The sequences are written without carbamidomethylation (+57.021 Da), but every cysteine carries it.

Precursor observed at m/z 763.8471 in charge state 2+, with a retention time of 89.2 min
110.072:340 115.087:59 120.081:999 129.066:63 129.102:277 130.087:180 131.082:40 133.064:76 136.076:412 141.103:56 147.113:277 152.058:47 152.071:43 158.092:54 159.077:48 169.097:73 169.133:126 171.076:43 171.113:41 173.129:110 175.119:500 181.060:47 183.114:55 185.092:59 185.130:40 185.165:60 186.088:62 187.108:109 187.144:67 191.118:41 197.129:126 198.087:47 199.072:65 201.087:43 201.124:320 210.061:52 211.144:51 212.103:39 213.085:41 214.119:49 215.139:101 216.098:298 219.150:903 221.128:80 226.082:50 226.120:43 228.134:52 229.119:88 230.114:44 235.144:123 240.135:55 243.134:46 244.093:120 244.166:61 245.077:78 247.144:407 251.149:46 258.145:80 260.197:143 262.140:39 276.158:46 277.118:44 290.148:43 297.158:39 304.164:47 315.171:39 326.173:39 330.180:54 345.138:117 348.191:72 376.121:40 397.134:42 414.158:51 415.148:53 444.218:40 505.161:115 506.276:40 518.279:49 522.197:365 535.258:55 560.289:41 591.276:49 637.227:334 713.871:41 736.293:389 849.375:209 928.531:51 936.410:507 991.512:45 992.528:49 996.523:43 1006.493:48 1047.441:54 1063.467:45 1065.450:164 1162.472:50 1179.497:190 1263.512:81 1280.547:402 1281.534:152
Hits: unassigned

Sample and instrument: The study's record names Caenorhabditis elegans and Homo sapiens. The proteins were cleaved with trypsin. Mass spectrometer: Q Exactive HF. Fragmentation method: HCD.